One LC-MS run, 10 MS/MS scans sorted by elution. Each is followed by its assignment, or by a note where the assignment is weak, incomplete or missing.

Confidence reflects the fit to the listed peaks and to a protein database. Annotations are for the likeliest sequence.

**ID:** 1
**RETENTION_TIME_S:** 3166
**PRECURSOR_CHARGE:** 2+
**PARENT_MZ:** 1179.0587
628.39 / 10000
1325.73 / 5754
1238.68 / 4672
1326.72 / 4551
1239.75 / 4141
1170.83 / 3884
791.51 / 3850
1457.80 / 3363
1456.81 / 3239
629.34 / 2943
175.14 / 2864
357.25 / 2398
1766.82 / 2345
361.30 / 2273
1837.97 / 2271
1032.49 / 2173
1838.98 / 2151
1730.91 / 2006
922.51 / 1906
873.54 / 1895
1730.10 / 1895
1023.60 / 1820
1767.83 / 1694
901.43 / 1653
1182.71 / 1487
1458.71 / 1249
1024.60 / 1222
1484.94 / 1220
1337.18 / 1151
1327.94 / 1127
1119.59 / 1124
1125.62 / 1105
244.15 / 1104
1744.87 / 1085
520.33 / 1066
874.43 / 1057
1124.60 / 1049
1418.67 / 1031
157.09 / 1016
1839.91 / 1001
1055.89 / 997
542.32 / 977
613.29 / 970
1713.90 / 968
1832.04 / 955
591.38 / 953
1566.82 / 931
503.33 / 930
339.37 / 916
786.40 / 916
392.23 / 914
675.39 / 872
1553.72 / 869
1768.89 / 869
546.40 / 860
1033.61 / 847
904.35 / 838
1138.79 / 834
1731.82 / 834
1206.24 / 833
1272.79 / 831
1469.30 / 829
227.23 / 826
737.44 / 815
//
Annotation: 175.14 -> y(1)+ | 361.30 -> y(3)+ | 628.39 -> y(6)+ | 791.51 -> y(7)+ | 922.51 -> y(8)+ | 1023.60 -> y(9)+ | 1124.60 -> y(10)+ | 1238.68 -> y(12)+ | 1325.73 -> y(13)+ | 1456.81 -> y(14)+ | 1766.82 -> y(17)+ | 1837.97 -> y(18)+ | 244.15 -> b(2)+ | 357.25 -> b(3)+ | 520.33 -> b(4)+ | 591.38 -> b(5)+ | 901.43 -> b(8)+ | 1032.49 -> b(9)+ | 1119.59 -> b(10)+ | 1566.82 -> b(15)+ | 227.23 -> b(2)-NH3+ | 339.37 -> b(3)-H2O+ | 503.33 -> b(4)-NH3+ | 1418.67 -> b(14)-NH3+ | 873.54 -> a(8)+ | 629.34 -> y(6)+ 13C | 1024.60 -> y(9)+ 13C | 1033.61 -> b(9)+ 13C | 1239.75 -> y(12)+ 13C | 1326.72 -> y(13)+ 13C | 1457.80 -> y(14)+ 13C | 1767.83 -> y(17)+ 13C | 1838.98 -> y(18)+ 13C
Match: KDLYAN(-nh3)NVMSGGTTMYPGIADR
Posterior probability: 35%
Other possibilities: KDLYANN(-nh3)VMSGGTTMYPGIADR (35%)
The doubt is over which residue is modified.

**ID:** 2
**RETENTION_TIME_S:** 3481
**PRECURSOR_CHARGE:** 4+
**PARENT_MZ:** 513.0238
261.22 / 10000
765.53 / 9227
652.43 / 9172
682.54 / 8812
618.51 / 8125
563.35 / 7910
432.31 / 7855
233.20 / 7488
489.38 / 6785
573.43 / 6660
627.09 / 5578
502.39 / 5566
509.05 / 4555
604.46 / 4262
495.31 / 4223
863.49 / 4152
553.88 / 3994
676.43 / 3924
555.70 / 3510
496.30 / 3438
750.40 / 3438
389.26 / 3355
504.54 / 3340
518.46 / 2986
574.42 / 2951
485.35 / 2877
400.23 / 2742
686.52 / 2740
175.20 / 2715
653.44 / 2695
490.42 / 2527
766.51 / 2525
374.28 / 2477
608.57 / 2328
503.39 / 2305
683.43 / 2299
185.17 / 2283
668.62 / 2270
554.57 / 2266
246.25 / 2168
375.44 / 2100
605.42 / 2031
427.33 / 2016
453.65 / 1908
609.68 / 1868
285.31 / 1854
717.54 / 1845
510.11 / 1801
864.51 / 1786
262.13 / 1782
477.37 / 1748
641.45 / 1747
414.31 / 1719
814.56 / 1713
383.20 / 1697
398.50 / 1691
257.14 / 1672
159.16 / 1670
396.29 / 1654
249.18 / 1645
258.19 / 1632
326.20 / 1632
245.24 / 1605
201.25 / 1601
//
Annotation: 261.22 -> y(3)+ | 389.26 -> y(4)+ | 502.39 -> y(5)+ | 573.43 -> y(6)+ | 814.56 -> y(8)+ | 257.14 -> b(2)+ | 396.29 -> b(6)++ | 518.46 -> b(8)++ | 553.88 -> b(9)++ | 618.51 -> b(10)++ | 682.54 -> b(11)++ | 485.35 -> y(5)-NH3+ | 686.52 -> y(7)+ or y(13)++ | 503.39 -> y(5)+ 13C | 574.42 -> y(6)+ 13C
Match: (fo)-DLQHRLDEAEQLALKGGK
Posterior probability: 40%
Other possibilities: (fo)-DLQHRLDEAEQIALKGGK (40%)
These differ only by I and L, which have the same mass.

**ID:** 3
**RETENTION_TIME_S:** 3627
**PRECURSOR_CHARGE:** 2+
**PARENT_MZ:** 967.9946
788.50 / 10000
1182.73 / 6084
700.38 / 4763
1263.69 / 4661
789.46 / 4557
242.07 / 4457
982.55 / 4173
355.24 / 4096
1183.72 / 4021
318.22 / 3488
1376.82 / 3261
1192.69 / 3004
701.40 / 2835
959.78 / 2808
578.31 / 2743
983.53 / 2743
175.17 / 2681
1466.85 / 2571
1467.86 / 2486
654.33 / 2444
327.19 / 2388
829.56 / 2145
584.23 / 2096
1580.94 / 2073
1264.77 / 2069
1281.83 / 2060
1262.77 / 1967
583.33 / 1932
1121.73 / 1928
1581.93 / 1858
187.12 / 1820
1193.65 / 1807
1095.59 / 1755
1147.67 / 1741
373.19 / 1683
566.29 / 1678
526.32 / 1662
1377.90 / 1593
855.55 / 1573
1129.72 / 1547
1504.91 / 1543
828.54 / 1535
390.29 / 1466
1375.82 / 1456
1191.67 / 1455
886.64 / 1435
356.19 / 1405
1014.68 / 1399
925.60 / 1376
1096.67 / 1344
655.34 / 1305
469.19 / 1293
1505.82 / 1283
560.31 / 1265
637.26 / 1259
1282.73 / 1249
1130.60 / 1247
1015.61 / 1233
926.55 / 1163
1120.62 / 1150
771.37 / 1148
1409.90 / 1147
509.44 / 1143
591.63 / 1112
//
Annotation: 175.17 -> y(1)+ | 390.29 -> y(4)+ | 578.31 -> y(6)+ | 788.50 -> y(8)+ | 925.60 -> y(9)+ | 982.55 -> y(10)+ | 1095.59 -> y(11)+ | 1182.73 -> y(12)+ | 1281.83 -> y(13)+ | 1409.90 -> y(15)+ | 1466.85 -> y(16)+ | 1580.94 -> y(17)+ | 242.07 -> b(2)+ | 355.24 -> b(3)+ | 469.19 -> b(4)+ | 526.32 -> b(5)+ | 583.33 -> b(6)+ | 654.33 -> b(7)+ | 1147.67 -> b(12)+ | 373.19 -> y(4)-NH3+ | 560.31 -> y(6)-H2O+ | 771.37 -> y(8)-NH3+ | 566.29 -> b(6)-NH3+ | 637.26 -> b(7)-NH3+ | 1129.72 -> b(12)-H2O+ | 327.19 -> a(3)+ | 356.19 -> b(3)+ 13C | 655.34 -> b(7)+ 13C | 789.46 -> y(8)+ 13C | 983.53 -> y(10)+ 13C | 1096.67 -> y(11)+ 13C | 1183.72 -> y(12)+ 13C | 1282.73 -> y(13)+ 13C | 1467.86 -> y(16)+ 13C | 1581.93 -> y(17)+ 13C
Match: (fo)-VNINGGAVSLGHPIGMSGAR
Posterior probability: 75%

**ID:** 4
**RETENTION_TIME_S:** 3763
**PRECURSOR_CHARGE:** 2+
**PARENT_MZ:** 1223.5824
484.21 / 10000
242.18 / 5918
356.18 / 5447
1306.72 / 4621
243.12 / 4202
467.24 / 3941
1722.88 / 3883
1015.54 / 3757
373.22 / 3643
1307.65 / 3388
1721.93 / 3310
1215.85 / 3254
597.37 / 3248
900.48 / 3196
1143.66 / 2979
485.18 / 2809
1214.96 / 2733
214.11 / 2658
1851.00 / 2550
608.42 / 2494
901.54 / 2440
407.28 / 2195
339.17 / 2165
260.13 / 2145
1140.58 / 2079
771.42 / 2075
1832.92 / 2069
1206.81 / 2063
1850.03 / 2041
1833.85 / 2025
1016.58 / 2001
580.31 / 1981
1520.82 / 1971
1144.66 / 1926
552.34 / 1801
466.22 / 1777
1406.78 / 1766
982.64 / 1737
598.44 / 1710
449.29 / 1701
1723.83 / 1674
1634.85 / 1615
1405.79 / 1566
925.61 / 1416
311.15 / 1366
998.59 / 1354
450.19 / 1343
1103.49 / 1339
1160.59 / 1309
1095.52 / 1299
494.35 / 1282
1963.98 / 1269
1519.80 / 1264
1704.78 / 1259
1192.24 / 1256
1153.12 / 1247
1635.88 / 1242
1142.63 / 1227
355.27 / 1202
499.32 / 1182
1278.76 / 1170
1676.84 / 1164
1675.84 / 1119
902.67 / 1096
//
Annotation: 260.13 -> y(2)+ | 407.28 -> y(3)+ | 494.35 -> y(4)+ | 608.42 -> y(5)+ | 771.42 -> y(6)+ | 900.48 -> y(7)+ | 1015.54 -> y(8)+ | 1143.66 -> y(9)+ | 1306.72 -> y(10)+ | 1405.79 -> y(11)+ | 1519.80 -> y(12)+ | 1634.85 -> y(13)+ | 1721.93 -> y(14)+ | 1850.03 -> y(15)+ | 925.61 -> y(15)++ | 242.18 -> b(2)+ | 356.18 -> b(3)+ | 484.21 -> b(4)+ | 597.37 -> b(5)+ | 1140.58 -> b(10)+ | 1675.84 -> b(14)+ | 998.59 -> y(8)-NH3+ | 1704.78 -> y(14)-NH3+ | 1832.92 -> y(15)-NH3+ | 339.17 -> b(3)-NH3+ | 466.22 -> b(4)-H2O+ | 467.24 -> b(4)-NH3+ | 580.31 -> b(5)-NH3+ | 214.11 -> a(2)+ | 1214.96 -> parent-H2O++ | 485.18 -> b(4)+ 13C | 598.44 -> b(5)+ 13C | 1016.58 -> y(8)+ 13C | 1144.66 -> y(9)+ 13C | 1307.65 -> y(10)+ 13C | 1635.88 -> y(13)+ 13C | 1676.84 -> b(14)+ 13C | 1722.88 -> y(14)+ 13C | 1833.85 -> y(15)-NH3+ 13C | 1851.00 -> y(15)+ 13C
Match: (fo)-NVNQIQSDNVYKDEYNSFLK
Posterior probability: 70%

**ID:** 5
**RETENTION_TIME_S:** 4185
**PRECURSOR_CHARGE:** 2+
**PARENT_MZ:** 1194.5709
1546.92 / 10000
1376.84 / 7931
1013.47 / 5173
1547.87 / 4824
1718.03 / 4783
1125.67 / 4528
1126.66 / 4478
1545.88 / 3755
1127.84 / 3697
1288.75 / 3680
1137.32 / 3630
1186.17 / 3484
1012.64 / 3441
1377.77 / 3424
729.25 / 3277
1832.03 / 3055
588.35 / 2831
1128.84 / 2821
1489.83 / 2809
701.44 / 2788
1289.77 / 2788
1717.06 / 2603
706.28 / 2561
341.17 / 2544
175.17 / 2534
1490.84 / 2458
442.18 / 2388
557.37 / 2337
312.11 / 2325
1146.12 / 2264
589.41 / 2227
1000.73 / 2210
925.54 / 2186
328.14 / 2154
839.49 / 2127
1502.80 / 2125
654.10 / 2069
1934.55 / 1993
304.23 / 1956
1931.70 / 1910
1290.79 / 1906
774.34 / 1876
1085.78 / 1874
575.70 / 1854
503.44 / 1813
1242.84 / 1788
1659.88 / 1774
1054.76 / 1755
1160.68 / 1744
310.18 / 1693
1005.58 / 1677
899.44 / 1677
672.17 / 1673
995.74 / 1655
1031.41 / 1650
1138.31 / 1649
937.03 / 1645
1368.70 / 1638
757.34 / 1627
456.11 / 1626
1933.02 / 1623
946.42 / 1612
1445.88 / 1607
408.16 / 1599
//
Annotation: 175.17 -> y(1)+ | 304.23 -> y(2)+ | 839.49 -> y(7)+ | 1013.47 -> y(9)+ | 1376.84 -> y(12)+ | 1489.83 -> y(13)+ | 1546.92 -> y(14)+ | 774.34 -> y(14)++ | 1659.88 -> y(15)+ | 1717.06 -> y(16)+ | 1832.03 -> y(17)+ | 1933.02 -> y(18)+ | 1031.41 -> y(19)++ | 1137.32 -> y(21)++ | 328.14 -> b(3)+ | 456.11 -> b(4)+ | 557.37 -> b(5)+ | 672.17 -> b(6)+ | 729.25 -> b(7)+ | 899.44 -> b(9)+ | 1012.64 -> b(10)+ | 310.18 -> b(3)-H2O+ | 1445.88 -> b(14)-NH3+ | 701.44 -> a(7)+ | 995.74 -> y(9)-H2O+ or b(10)-NH3+ | 1377.77 -> y(12)+ 13C | 1490.84 -> y(13)+ 13C | 1547.87 -> y(14)+ 13C
Match: DPDQTDGLGLSYLSSHIAN(deam)VER
Posterior probability: 25%

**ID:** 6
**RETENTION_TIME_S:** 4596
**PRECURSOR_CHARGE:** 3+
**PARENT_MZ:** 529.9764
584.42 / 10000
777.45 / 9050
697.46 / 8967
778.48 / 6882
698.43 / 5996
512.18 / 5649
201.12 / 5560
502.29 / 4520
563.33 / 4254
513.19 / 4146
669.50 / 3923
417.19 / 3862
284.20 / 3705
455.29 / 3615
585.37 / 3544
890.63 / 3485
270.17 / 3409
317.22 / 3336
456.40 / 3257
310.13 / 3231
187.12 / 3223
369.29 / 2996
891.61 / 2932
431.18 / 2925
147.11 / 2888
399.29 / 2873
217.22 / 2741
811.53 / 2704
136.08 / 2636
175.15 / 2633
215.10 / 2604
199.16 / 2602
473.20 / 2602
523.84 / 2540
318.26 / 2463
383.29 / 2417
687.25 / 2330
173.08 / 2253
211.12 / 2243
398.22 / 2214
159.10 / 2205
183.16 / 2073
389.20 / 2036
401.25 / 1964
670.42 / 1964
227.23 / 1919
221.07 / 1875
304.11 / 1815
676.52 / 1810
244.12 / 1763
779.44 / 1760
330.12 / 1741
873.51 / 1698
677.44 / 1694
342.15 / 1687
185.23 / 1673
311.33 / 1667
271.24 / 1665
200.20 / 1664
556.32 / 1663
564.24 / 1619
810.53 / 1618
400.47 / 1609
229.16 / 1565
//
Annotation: 147.11 -> y(1)+ | 317.22 -> y(3)+ | 159.10 -> y(3)++ | 563.33 -> y(5)+ | 676.52 -> y(6)+ | 777.45 -> y(7)+ | 389.20 -> y(7)++ | 890.63 -> y(8)+ | 502.29 -> y(9)++ | 270.17 -> b(2)+ | 369.29 -> b(3)+ | 185.23 -> b(3)++ | 811.53 -> b(7)+ | 873.51 -> y(8)-NH3+ | 564.24 -> y(5)+ 13C
Match: RIVSQ(deam)LLTLMDGLK
Posterior probability: 80%

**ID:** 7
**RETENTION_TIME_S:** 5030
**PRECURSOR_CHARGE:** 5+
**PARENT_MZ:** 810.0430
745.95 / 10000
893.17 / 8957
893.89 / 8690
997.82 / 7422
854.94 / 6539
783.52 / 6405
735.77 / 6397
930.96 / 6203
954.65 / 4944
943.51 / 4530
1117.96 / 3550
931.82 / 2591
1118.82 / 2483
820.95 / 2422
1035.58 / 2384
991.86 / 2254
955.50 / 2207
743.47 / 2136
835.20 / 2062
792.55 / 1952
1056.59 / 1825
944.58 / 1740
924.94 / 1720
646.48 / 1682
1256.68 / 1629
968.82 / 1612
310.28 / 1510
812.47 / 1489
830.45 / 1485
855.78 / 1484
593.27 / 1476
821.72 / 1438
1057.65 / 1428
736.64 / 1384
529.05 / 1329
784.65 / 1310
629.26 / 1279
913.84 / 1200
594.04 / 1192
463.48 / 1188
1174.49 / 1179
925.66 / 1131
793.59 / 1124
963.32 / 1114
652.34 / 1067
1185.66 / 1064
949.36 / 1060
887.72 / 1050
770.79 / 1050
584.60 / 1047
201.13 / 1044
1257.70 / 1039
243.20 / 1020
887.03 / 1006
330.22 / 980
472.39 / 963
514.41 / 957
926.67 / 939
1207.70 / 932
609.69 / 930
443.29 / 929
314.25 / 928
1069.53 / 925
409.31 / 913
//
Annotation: 310.28 -> y(2)+ | 409.31 -> y(3)+ | 652.34 -> y(5)+ | 1069.53 -> y(18)++ | 1117.96 -> y(19)++ | 745.95 -> y(19)+++ | 783.52 -> y(20)+++ | 854.94 -> y(22)+++ | 930.96 -> y(24)+++ | 997.82 -> y(26)+++ | 1035.58 -> y(27)+++ | 743.47 -> b(8)+ | 830.45 -> b(9)+ | 943.51 -> b(10)+ | 1056.59 -> b(11)+ | 529.05 -> b(11)++ | 1185.66 -> b(12)+ | 593.27 -> b(12)++ | 1256.68 -> b(13)+ | 812.47 -> b(9)-H2O+ | 954.65 -> y(25)+++ or b(19)++ | 944.58 -> b(10)+ 13C | 1057.65 -> b(11)+ 13C | 1257.70 -> b(13)+ 13C
Match: KEGNASGVSLLEALDTILPPTRPTDKPLR(cit)LPLQDVYK
Posterior probability: 10%
Other possibilities: KEGNASGVSLLEALDTILPPTRPTDKPLRLPLQ(deam)DVYK (10%); KEGNASGVSLLEALDTILPPTR(cit)PTDKPLRLPLQDVYK (10%); KEGNASGVSLLEALDTILPPTRPTDKPLRLPLQDVYK isolated at M+1 (5%)

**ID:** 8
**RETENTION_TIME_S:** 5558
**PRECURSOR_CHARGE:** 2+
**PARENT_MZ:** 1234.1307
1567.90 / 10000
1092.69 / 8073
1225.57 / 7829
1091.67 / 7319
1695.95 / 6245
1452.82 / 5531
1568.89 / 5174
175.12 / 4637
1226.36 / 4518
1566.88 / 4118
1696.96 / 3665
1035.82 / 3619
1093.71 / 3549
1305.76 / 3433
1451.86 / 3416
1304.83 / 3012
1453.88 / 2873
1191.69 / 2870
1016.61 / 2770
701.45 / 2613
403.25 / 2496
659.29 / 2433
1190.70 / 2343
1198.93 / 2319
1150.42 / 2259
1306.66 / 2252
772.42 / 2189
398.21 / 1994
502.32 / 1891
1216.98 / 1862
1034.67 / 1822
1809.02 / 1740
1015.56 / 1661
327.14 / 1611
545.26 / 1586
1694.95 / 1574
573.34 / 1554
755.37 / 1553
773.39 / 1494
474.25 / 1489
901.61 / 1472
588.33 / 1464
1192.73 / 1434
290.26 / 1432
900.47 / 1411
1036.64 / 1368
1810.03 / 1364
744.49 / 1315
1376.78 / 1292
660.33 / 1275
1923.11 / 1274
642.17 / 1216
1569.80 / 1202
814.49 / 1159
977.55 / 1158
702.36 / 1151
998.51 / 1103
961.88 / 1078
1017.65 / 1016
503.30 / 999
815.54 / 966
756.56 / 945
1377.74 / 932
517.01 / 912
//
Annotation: 175.12 -> y(1)+ | 290.26 -> y(2)+ | 403.25 -> y(3)+ | 502.32 -> y(4)+ | 573.34 -> y(5)+ | 701.45 -> y(6)+ | 814.49 -> y(7)+ | 977.55 -> y(8)+ | 1034.67 -> y(9)+ | 1091.67 -> y(10)+ | 1190.70 -> y(11)+ | 1305.76 -> y(12)+ | 1452.82 -> y(13)+ | 1567.90 -> y(14)+ | 1695.95 -> y(15)+ | 1809.02 -> y(16)+ | 1923.11 -> y(17)+ | 1035.82 -> y(18)++ | 1150.42 -> y(20)++ | 1198.93 -> y(21)++ | 398.21 -> b(4)+ | 545.26 -> b(5)+ | 659.29 -> b(6)+ | 772.42 -> b(7)+ | 900.47 -> b(8)+ | 1015.56 -> b(9)+ | 1376.78 -> b(12)+ | 1016.61 -> y(9)-H2O+ | 642.17 -> b(6)-NH3+ | 755.37 -> b(7)-NH3+ | 998.51 -> b(9)-NH3+ | 744.49 -> a(7)+ | 1225.57 -> parent-H2O++ | 660.33 -> b(6)+ 13C | 702.36 -> y(6)+ 13C | 756.56 -> b(7)-NH3+ 13C | 1017.65 -> y(9)-H2O+ 13C | 1306.66 -> y(12)+ 13C | 1377.74 -> b(12)+ 13C | 1453.88 -> y(13)+ 13C | 1568.89 -> y(14)+ 13C | 1696.96 -> y(15)+ 13C | 1810.03 -> y(16)+ 13C
Match: APNDFNLKDFN(deam)VGGYIQAVLDR
Posterior probability: 75%
Other possibilities: APNDFN(deam)LKDFNVGGYIQAVLDR (5%)
The doubt is over which residue is modified.

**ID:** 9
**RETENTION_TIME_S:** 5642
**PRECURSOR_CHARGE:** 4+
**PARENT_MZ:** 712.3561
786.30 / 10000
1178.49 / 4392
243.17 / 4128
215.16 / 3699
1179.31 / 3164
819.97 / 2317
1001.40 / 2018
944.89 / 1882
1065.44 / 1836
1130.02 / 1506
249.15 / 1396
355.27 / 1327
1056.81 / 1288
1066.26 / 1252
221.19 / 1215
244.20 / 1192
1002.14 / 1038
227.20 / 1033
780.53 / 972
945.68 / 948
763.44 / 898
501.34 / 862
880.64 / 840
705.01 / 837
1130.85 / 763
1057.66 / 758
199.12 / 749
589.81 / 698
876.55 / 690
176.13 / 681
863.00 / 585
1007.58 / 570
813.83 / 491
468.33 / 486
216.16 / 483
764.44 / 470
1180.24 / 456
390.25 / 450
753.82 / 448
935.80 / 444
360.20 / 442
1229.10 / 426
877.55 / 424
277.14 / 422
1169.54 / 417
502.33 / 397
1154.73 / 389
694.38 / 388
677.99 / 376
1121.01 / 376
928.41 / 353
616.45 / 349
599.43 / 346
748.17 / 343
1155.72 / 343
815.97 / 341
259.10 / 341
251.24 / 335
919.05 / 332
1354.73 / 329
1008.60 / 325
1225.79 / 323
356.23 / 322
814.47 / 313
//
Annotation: no assignments
Match: no reliable match

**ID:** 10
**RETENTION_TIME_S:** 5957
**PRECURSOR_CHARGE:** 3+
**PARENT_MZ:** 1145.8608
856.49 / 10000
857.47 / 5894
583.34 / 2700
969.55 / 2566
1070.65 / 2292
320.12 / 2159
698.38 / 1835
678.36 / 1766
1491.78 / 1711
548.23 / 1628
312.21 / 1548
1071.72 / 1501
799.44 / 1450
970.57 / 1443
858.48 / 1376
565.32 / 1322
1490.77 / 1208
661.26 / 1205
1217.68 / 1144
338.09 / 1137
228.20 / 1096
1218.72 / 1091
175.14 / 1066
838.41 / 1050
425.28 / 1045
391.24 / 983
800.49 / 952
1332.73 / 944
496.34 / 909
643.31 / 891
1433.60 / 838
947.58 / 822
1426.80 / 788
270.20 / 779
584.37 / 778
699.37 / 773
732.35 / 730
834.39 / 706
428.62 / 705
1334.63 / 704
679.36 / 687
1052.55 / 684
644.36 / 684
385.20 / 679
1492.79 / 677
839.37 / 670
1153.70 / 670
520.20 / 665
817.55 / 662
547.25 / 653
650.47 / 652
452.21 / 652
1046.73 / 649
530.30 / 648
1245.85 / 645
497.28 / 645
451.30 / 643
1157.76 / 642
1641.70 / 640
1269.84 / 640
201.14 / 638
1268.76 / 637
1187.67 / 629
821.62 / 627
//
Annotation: 312.21 -> y(2)+ | 425.28 -> y(3)+ | 496.34 -> y(4)+ | 583.34 -> y(5)+ | 698.38 -> y(6)+ | 799.44 -> y(7)+ | 856.49 -> y(8)+ | 969.55 -> y(9)+ | 1070.65 -> y(10)+ | 1217.68 -> y(11)+ | 1332.73 -> y(12)+ | 1433.60 -> y(13)+ | 1490.77 -> y(14)+ | 1641.70 -> y(15)+ | 821.62 -> y(15)++ | 338.09 -> b(3)+ | 451.30 -> b(4)+ | 565.32 -> b(5)+ | 678.36 -> b(6)+ | 834.39 -> b(8)+ | 947.58 -> b(9)+ | 1046.73 -> b(10)+ | 838.41 -> y(8)-H2O+ | 320.12 -> b(3)-H2O+ | 547.25 -> b(5)-H2O+ | 548.23 -> b(5)-NH3+ | 661.26 -> b(6)-NH3+ | 650.47 -> a(6)+ | 175.14 -> y(1)+ or b(2)+ | 584.37 -> y(5)+ 13C | 679.36 -> b(6)+ 13C | 699.37 -> y(6)+ 13C | 800.49 -> y(7)+ 13C | 839.37 -> y(8)-H2O+ 13C | 857.47 -> y(8)+ 13C | 970.57 -> y(9)+ 13C | 1071.72 -> y(10)+ 13C | 1218.72 -> y(11)+ 13C
Match: SSYLNIVGLVGSIDNDFC(triox)GTDM(ox)TIGTDSALHR
Posterior probability: 90%
PTMs: trioxidation on C18 and oxidation on M22
Chemical formula: C143H227N39O55S2
Mass error: -0.0 ppm
Cleavages seen: 21 of 31
Order taken from the database: S1-Y3, V7-G8, G11-F17, H31-R32

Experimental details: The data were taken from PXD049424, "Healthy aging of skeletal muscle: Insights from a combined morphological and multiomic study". Biological source: Homo sapiens. Label-free proteomic profiling of healthy human skeletal muscle biopsies from two groups, to describe molecular differences in muscle under physiological conditions. The proteomes of the two groups were compared as part of a combined morphological, transcriptomic and proteomic study. The sample: material: skeletal muscle biopsy; clinical group: healthy (no neuromuscular disorder); extract: whole tissue protein lysate, tryptic digest. The digest was prepared with trypsin. Spectra were recorded on Orbitrap Fusion Lumos using HCD fragmentation. MS2 resolution: low (0.5 m/z tolerance).